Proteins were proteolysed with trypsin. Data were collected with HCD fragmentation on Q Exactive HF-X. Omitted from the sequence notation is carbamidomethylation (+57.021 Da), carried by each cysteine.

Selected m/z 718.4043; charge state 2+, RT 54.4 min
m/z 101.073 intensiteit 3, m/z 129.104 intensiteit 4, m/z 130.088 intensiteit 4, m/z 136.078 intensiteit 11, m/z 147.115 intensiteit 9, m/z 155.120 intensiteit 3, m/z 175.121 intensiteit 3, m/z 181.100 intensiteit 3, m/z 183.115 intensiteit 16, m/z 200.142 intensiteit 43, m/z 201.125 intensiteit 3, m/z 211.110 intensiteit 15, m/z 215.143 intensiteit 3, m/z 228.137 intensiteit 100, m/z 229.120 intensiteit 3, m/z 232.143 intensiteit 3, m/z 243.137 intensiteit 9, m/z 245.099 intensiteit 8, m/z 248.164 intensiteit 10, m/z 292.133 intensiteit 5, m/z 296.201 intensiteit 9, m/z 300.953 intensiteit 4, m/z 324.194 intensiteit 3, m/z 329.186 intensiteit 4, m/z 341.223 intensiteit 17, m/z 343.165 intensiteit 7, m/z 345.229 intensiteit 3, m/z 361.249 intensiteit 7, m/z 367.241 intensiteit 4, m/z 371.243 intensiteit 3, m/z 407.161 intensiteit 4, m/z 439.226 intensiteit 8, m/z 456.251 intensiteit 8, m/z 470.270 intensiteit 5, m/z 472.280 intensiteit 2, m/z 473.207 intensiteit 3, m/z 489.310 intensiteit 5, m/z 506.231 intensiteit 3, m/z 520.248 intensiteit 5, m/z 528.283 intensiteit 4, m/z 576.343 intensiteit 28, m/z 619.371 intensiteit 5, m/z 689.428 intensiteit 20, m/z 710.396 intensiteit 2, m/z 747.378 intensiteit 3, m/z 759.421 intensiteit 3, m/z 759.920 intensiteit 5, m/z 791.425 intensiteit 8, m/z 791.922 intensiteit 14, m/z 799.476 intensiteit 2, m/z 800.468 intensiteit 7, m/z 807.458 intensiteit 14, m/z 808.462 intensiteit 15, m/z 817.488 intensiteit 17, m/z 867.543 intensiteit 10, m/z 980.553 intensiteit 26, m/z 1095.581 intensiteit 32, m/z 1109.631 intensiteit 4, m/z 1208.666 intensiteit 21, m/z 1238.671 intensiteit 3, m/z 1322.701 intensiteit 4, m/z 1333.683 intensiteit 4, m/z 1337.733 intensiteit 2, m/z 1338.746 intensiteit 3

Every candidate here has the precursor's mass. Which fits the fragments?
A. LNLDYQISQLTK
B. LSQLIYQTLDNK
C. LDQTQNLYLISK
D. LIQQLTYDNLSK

A

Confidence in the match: confident, 99%
Annotation: 147.115 is y1+ | 248.164 is y2+ | 361.249 is y3+ | 489.310 is y4+ | 576.343 is y5+ | 689.428 is y6+ | 817.488 is y7+ | 980.553 is y8+ | 1095.581 is y9+ | 1208.666 is y10+ | 1322.701 is y11+ | 228.137 is b2+ | 341.223 is b3+ | 456.251 is b4+ | 747.378 is b6+ | 129.104 is y1-H2O+ | 130.088 is y1-NH3+ | 472.280 is y4-NH3+ | 799.476 is y7-H2O+ | 800.468 is y7-NH3+ | 211.110 is b2-NH3+ | 324.194 is b3-NH3+ | 439.226 is b4-NH3+ | 200.142 is a2+ | 183.115 is internal-IS-H2O | 201.125 is internal-IS | 215.143 is internal-LT | 229.120 is internal-LD | 292.133 is internal-YQ | 329.186 is internal-QIS | 343.165 is internal-NLD | 407.161 is internal-DYQ | 506.231 is internal-NLDY | 520.248 is internal-LDYQ | 101.073 is imm. Q | 136.078 is imm. Y